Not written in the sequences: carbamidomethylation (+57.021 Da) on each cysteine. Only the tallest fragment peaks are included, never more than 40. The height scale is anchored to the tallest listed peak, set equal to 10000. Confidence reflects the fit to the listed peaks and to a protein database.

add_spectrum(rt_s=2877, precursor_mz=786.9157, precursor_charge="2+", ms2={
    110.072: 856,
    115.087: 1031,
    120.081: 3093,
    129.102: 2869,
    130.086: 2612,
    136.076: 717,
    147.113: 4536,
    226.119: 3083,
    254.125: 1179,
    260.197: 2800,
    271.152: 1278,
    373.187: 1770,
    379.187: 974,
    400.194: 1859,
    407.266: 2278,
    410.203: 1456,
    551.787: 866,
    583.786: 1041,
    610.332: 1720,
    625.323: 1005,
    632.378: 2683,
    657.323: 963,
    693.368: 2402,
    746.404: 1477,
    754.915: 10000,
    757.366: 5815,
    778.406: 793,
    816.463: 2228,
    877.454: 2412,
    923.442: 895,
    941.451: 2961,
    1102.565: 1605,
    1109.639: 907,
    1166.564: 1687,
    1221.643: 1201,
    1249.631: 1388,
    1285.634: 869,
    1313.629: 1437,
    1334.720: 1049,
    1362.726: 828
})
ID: NREPLM[+15.9949]PSPQFIK 99%
Modifications: oxidation on M6 | Elemental formula: C70H113N19O20S | Theoretical neutral mass: 1571.8130 Da | Matched intensity: 90% | Source protein: Mitochondrial import receptor subunit TOM70 (TOMM70, O94826) | Position in protein: 246-258 | Neutral mass: 1571.817 Da | Order taken from the database: N1-R2, P4-L5, P7-S8, P9-Q10
Assigned peaks: 120.081 [immonium F] | 129.102 [y1-H2O] | 130.086 [y1-NH3] | 147.113 [y1] | 226.119 [PQ internal] | 254.125 [b2-NH3] | 260.197 [y2] | 271.152 [b2] | 373.187 [PQF internal] | 379.187 [b6²⁺] | 400.194 [b3] | 407.266 [y3] | 410.203 [PSPQ internal] | 583.786 [b10²⁺] | 610.332 [b5] | 632.378 [y5] | 657.323 [b11²⁺] | 693.368 [b6-CH4SO] | 754.915 [precursor-CH4SO²⁺] | 757.366 [b6] | 778.406 [precursor-NH3²⁺] | 816.463 [y7] | 877.454 [b8-CH4SO] | 923.442 [b8-H2O] | 941.451 [b8] | 1102.565 [b10-CH4SO] | 1109.639 [y10-CH4SO] | 1166.564 [b10] | 1249.631 [b11-CH4SO] | 1285.634 [a11] | 1313.629 [b11] | 1362.726 [b12-CH4SO]

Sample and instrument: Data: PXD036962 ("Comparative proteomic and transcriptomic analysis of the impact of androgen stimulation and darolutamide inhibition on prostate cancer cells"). Organism of origin: Homo sapiens. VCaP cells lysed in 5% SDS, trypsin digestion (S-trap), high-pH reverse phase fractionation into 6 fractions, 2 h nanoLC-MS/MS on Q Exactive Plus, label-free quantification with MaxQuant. Sample conditions: strain: VCaP; material: prostate cancer cell line. Protein cleavage by trypsin. Run on Q Exactive Plus, fragmented with HCD.